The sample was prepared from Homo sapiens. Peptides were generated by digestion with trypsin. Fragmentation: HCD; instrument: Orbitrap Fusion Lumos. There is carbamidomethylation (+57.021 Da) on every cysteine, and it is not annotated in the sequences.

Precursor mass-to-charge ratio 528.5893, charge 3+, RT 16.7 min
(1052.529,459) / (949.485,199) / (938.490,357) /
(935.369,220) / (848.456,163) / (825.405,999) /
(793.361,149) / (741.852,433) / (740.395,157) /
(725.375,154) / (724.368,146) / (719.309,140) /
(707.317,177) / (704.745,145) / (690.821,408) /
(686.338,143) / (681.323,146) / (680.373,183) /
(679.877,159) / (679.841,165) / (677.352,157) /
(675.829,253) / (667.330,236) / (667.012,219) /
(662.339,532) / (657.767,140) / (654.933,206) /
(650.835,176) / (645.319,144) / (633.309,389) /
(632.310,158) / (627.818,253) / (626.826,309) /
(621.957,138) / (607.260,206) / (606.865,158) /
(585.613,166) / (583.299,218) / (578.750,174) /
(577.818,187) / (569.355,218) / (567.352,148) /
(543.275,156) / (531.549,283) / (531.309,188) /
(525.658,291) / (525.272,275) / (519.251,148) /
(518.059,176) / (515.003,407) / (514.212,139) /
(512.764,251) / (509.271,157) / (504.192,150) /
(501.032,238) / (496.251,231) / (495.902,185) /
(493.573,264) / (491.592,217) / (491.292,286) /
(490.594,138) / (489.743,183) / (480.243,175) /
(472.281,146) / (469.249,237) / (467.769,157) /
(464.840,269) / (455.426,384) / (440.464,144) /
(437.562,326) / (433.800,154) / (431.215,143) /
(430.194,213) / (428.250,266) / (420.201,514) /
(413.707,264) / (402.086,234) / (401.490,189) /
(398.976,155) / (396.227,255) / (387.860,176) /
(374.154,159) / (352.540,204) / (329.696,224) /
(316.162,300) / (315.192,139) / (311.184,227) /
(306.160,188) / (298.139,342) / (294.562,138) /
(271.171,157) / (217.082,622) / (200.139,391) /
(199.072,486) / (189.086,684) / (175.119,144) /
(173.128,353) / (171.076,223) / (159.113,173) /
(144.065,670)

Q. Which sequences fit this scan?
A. DTDSINLYK[GG]NMR
Estimated probability: 99%
Alternatives: none

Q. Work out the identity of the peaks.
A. y1 175.12; a2 189.09; b2-H2O 199.07; b2 217.08; y2 306.16; y3 420.20; internal SINL 428.25; internal DSIN 430.19; b5-H2O 514.21; y9^2+ 626.83; y4-NH3 645.32; y4 662.34; y10-NH3^2+ 675.83; y5 825.41; y6 938.49; y7 1052.53

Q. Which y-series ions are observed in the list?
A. y1, y2, y3, y4, y5, y6, y7 and y9.